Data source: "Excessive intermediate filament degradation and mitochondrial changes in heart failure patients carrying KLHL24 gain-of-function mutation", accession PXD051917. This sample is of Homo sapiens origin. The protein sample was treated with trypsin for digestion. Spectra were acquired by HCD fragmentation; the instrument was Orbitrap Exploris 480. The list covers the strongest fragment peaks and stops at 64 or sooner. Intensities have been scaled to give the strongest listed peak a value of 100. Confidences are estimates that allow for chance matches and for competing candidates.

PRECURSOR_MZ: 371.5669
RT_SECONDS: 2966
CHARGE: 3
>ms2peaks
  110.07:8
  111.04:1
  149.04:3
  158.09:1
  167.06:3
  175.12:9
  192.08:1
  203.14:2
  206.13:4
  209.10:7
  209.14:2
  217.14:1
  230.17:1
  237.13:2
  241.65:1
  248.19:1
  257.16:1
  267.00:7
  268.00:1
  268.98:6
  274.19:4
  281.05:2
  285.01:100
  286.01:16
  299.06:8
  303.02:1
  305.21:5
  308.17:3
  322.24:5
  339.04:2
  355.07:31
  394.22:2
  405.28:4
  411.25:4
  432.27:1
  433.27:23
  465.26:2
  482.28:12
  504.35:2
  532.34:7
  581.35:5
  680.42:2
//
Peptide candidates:
1) [TMTpro]-QVVAHVR	0.99
Modified residues: a TMTpro tag on the N-terminus; Monoisotopic mass: 1111.6787 Da; Bond coverage: 6 of 6; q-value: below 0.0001; Organism: Homo sapiens; Precursor neutral mass: 1111.679 Da; Residues the ladder does not order: none
Fragment assignments:
110.07 → immonium H
158.09 → y1-NH3
175.12 → y1
206.13 → y3++
241.65 → y4++
257.16 → y2-NH3
274.19 → y2
305.21 → cleaved tag
308.17 → internal-VAH
394.22 → y3-NH3
405.28 → a1
411.25 → y3
433.27 → b1
465.26 → y4-NH3
482.28 → y4
504.35 → a2
532.34 → b2
581.35 → y5
680.42 → y6